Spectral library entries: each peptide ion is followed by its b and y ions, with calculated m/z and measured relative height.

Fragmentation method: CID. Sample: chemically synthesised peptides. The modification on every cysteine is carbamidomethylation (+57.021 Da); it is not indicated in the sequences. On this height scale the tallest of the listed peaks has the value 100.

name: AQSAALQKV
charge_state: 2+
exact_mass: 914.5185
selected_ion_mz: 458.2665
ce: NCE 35
peak_list:
  200.103: 33  # b_2
  246.181: 18  # y_2
  287.135: 8  # b_3
  358.172: 5  # b_4
  358.719: 3  # y_7(2+)
  374.240: 9  # y_3
  399.727: 33  # b_8(2+)
  422.748: 6  # y_8(2+)
  429.209: 12  # b_5
  487.324: 11  # y_4
  542.293: 11  # b_6
  558.361: 13  # y_5
  629.398: 17  # y_6
  670.352: 25  # b_7
  716.430: 100  # y_7
  798.447: 7  # b_8

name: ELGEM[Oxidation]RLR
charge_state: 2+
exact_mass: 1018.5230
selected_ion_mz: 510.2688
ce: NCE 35
peak_list:
  175.119: 13  # y_1
  288.203: 5  # y_2
  296.173: 32  # y_4(2+)
  300.155: 3  # b_3
  389.205: 8  # y_6(2+)
  429.198: 5  # b_4
  445.747: 100  # y_7(2+)
  591.340: 8  # y_4
  720.382: 5  # y_5
  732.334: 5  # b_6
  845.419: 13  # b_7

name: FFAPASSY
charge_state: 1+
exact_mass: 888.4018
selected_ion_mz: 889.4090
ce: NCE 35
peak_list:
  356.145: 2  # y_3
  366.181: 1  # b_3
  524.235: 100  # y_5
  534.271: 7  # b_5
  595.272: 27  # y_6
  621.303: 10  # b_6
  708.335: 14  # b_7

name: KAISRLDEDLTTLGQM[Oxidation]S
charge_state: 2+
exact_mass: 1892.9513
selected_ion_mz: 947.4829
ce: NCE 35
peak_list:
  381.144: 4  # y_3
  400.255: 4  # b_4
  438.165: 26  # y_4
  551.249: 28  # y_5
  556.357: 9  # b_5
  621.838: 4  # b_11(2+)
  652.297: 26  # y_6
  669.441: 6  # b_6
  672.362: 6  # b_12(2+)
  728.904: 9  # b_13(2+)
  747.859: 4  # y_13(2+)
  753.345: 26  # y_7
  757.415: 6  # b_14(2+)
  784.468: 53  # b_7
  821.444: 62  # b_15(2+)
  847.917: 2  # y_15(2+)
  866.429: 43  # y_8
  883.435: 9  # y_16(2+)
  894.962: 98  # b_16(2+)
  913.510: 28  # b_8
  981.456: 4  # y_9
  1028.537: 68  # b_9
  1110.498: 13  # y_10
  1141.621: 55  # b_10
  1225.525: 23  # y_11
  1242.669: 34  # b_11
  1343.717: 23  # b_12
  1456.801: 100  # b_13
  1513.822: 15  # b_14
  1581.742: 4  # y_14
  1641.881: 6  # b_15
  1694.827: 2  # y_15

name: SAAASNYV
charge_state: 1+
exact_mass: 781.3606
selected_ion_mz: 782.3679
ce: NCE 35
peak_list:
  281.150: 2  # y_2
  301.151: 2  # b_4
  388.183: 4  # b_5
  395.193: 3  # y_3
  482.225: 8  # y_4
  502.226: 12  # b_6
  553.262: 9  # y_5
  624.299: 16  # y_6
  665.289: 100  # b_7

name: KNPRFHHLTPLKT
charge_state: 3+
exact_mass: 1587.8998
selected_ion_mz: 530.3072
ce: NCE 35
peak_list:
  170.603: 1  # b_3(2+)
  248.160: 2  # y_2
  248.653: 2  # b_4(2+)
  390.717: 3  # b_6(2+)
  405.248: 5  # y_7(2+)
  458.297: 2  # y_4
  459.246: 11  # b_7(2+)
  473.777: 1  # y_8(2+)
  496.299: 13  # b_4
  515.788: 15  # b_8(2+)
  559.345: 4  # y_5
  566.312: 15  # b_9(2+)
  614.839: 3  # b_10(2+)
  643.367: 2  # b_5
  671.381: 100  # b_11(2+)
  672.429: 17  # y_6
  673.888: 11  # y_11(2+)
  730.910: 15  # y_12(2+)
  735.428: 23  # b_12(2+)
  780.426: 4  # b_6

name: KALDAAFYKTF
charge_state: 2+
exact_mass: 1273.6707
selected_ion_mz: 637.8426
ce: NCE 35
peak_list:
  200.139: 2  # b_2
  267.134: 24  # y_2
  313.223: 4  # b_3
  395.229: 11  # y_3
  428.250: 31  # b_4
  481.735: 4  # y_8(2+)
  499.287: 7  # b_5
  504.779: 5  # b_9(2+)
  555.303: 86  # b_10(2+)
  558.292: 13  # y_4
  570.325: 15  # b_6
  705.361: 11  # y_5
  717.393: 24  # b_7
  776.398: 9  # y_6
  847.435: 35  # y_7
  880.456: 55  # b_8
  962.462: 11  # y_8
  1008.551: 100  # b_9
  1075.546: 10  # y_9
  1146.583: 15  # y_10

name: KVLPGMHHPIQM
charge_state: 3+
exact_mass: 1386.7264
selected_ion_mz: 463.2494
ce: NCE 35
peak_list:
  150.058: 14  # y_1
  278.117: 21  # y_2
  341.255: 3  # b_3
  381.689: 3  # y_6(2+)
  382.218: 3  # b_7(2+)
  438.307: 1  # b_4
  447.210: 8  # y_7(2+)
  450.747: 28  # b_8(2+)
  488.254: 9  # y_4
  499.274: 4  # b_9(2+)
  524.247: 4  # y_9(2+)
  555.816: 100  # b_10(2+)
  580.789: 8  # y_10(2+)
  619.845: 97  # b_11(2+)
  625.313: 1  # y_5
  626.369: 3  # b_6
  630.323: 17  # y_11(2+)
  763.428: 3  # b_7
  900.487: 3  # b_8

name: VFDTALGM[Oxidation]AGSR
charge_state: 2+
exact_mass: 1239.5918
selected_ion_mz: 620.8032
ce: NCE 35
peak_list:
  247.144: 6  # b_2
  262.151: 4  # y_2
  319.172: 9  # y_3
  362.171: 10  # b_3
  390.210: 14  # y_4
  463.219: 8  # b_4
  497.735: 4  # y_10(2+)
  534.256: 31  # b_5
  537.245: 12  # y_5
  571.269: 6  # y_11(2+)
  594.266: 100  # y_6
  647.340: 39  # b_6
  704.361: 5  # b_7
  707.350: 72  # y_7
  778.388: 19  # y_8
  851.397: 9  # b_8
  879.435: 14  # y_9
  922.434: 8  # b_9
  979.455: 6  # b_10
  994.462: 29  # y_10
  1066.487: 2  # b_11

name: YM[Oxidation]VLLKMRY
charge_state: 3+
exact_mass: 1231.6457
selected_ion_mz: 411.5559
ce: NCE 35
peak_list:
  182.081: 22  # y_1
  235.115: 2  # y_3(2+)
  299.163: 10  # y_4(2+)
  311.106: 15  # b_2
  338.182: 2  # y_2
  355.705: 11  # y_5(2+)
  382.722: 5  # b_6(2+)
  461.781: 91  # y_7(2+)
  469.223: 39  # y_3
  523.258: 6  # b_4
  526.293: 7  # b_8(2+)
  535.298: 100  # y_8(2+)
  597.318: 6  # y_4
  636.343: 4  # b_5
  710.402: 3  # y_5

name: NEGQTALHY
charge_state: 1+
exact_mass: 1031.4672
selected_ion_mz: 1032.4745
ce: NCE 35
peak_list:
  301.114: 2  # b_3
  319.140: 7  # y_2
  432.224: 8  # y_3
  503.261: 6  # y_4
  601.258: 4  # b_6
  604.309: 8  # y_5
  714.342: 9  # b_7
  732.367: 1  # y_6
  789.389: 22  # y_7
  851.401: 100  # b_8
  918.432: 4  # y_8

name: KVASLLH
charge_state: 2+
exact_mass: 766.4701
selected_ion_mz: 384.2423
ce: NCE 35
peak_list:
  156.077: 64  # y_1
  228.171: 8  # b_2
  269.161: 9  # y_2
  270.661: 1  # y_5(2+)
  299.208: 3  # b_3
  469.277: 12  # y_4
  499.324: 4  # b_5
  540.314: 100  # y_5
  612.408: 54  # b_6
  639.382: 93  # y_6

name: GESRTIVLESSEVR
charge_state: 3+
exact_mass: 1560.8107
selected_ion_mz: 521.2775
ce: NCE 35
peak_list:
  175.119: 7  # y_1
  187.071: 5  # b_2
  215.606: 5  # b_4(2+)
  245.635: 2  # y_4(2+)
  274.103: 18  # b_3
  289.151: 5  # y_5(2+)
  322.672: 7  # b_6(2+)
  353.672: 5  # y_6(2+)
  372.206: 26  # b_7(2+)
  403.230: 23  # y_3
  410.214: 42  # y_7(2+)
  428.748: 69  # b_8(2+)
  430.204: 15  # b_4
  459.748: 11  # y_8(2+)
  490.262: 45  # y_4
  493.269: 100  # b_9(2+)
  516.290: 2  # y_9(2+)
  531.252: 2  # b_5
  536.785: 28  # b_10(2+)
  566.814: 6  # y_10(2+)
  577.294: 79  # y_5
  580.301: 15  # b_11(2+)
  644.336: 26  # b_6
  688.381: 27  # y_12(2+)
  694.357: 13  # b_13(2+)
  706.337: 54  # y_6
  743.405: 46  # b_7
  752.902: 2  # y_13(2+)
  819.421: 18  # y_7
  856.489: 15  # b_8
  918.489: 5  # y_8
  985.531: 3  # b_9

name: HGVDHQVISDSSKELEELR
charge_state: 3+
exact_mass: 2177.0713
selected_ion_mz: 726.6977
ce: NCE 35
peak_list:
  195.088: 47  # b_2
  273.648: 3  # y_4(2+)
  288.203: 62  # y_2
  294.156: 5  # b_3
  330.190: 2  # y_5(2+)
  337.654: 11  # b_6(2+)
  387.188: 10  # b_7(2+)
  394.711: 11  # y_6(2+)
  409.183: 13  # b_4
  417.246: 6  # y_3
  443.730: 2  # b_8(2+)
  458.759: 3  # y_7(2+)
  487.246: 4  # b_9(2+)
  502.275: 2  # y_8(2+)
  544.760: 4  # b_10(2+)
  545.791: 13  # y_9(2+)
  546.242: 9  # b_5
  546.288: 14  # y_4
  588.276: 8  # b_11(2+)
  603.304: 4  # y_10(2+)
  631.792: 7  # b_12(2+)
  646.820: 9  # y_11(2+)
  659.372: 12  # y_5
  674.300: 36  # b_6
  695.839: 13  # b_13(2+)
  703.362: 48  # y_12(2+)
  752.896: 35  # y_13(2+)
  760.360: 4  # b_14(2+)
  773.369: 12  # b_7
  788.415: 19  # y_6
  816.902: 1  # b_15(2+)
  816.926: 31  # y_14(2+)
  881.424: 8  # b_16(2+)
  885.455: 37  # y_15(2+)
  886.453: 17  # b_8
  916.510: 7  # y_7
  942.969: 31  # y_16(2+)
  945.945: 14  # b_17(2+)
  973.485: 1  # b_9
  992.503: 100  # y_17(2+)
  1002.487: 4  # b_18(2+)
  1003.542: 7  # y_8
  1021.013: 19  # y_18(2+)
  1088.512: 7  # b_10
  1090.574: 6  # y_9
  1175.544: 2  # b_11
  1205.601: 2  # y_10
  1262.576: 2  # b_12
  1292.633: 8  # y_11
  1390.671: 5  # b_13
  1405.717: 2  # y_12